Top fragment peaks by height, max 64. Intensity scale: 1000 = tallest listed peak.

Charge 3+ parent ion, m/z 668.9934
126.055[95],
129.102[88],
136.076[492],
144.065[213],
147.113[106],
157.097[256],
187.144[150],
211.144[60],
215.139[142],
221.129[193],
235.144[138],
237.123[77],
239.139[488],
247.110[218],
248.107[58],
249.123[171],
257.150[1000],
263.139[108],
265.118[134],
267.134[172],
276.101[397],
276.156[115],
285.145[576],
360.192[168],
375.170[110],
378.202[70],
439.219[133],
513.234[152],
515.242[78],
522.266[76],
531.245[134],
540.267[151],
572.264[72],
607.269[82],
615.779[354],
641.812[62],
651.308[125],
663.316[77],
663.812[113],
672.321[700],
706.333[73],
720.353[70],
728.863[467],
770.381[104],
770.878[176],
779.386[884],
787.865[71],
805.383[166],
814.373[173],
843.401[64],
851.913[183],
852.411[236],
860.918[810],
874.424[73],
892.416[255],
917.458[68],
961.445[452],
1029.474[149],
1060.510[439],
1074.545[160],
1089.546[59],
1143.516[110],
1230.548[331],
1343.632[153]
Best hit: (ac)-ELYTIISNHSHQTYEK
Reliability: 70%
Other contenders: other - 30%
Observed mass: 2003.958 Da
Ion assignments: {"129.102": "y1-H2O", "136.076": "Imm-Y", "144.065": "a1", "147.113": "y1", "187.144": "TI-CO internal", "215.139": "TI internal", "237.123": "YT-CO internal", "257.150": "a2", "265.118": "YT internal", "267.134": "b2-H2O", "276.156": "y2", "285.145": "b2", "360.192": "LYT-H2O internal", "378.202": "LYT internal", "439.219": "y3", "515.242": "y8²⁺", "531.245": "b4-H2O", "540.267": "y4", "572.264": "y9²⁺", "607.269": "y10-NH3²⁺", "615.779": "y10²⁺", "663.316": "precursor-NH3³⁺", "663.812": "y11-NH3²⁺", "672.321": "y11²⁺", "720.353": "y12-NH3²⁺", "728.863": "y12²⁺", "770.381": "y13-H2O²⁺", "770.878": "y13-NH3²⁺", "779.386": "y13²⁺", "805.383": "y6", "851.913": "y14-H2O²⁺", "852.411": "y14-NH3²⁺", "860.918": "y14²⁺", "892.416": "y7", "917.458": "y15²⁺", "1029.474": "y8", "1143.516": "y9", "1230.548": "y10", "1343.632": "y11"}

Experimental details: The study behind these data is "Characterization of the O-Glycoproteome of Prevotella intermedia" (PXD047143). Source species: Prevotella intermedia ATCC 25611 = DSM 20706. Recorded for this sample: strain: ATCC 25611. The peptides result from digestion with trypsin. Which instrument and fragmentation? Orbitrap Fusion Lumos and HCD.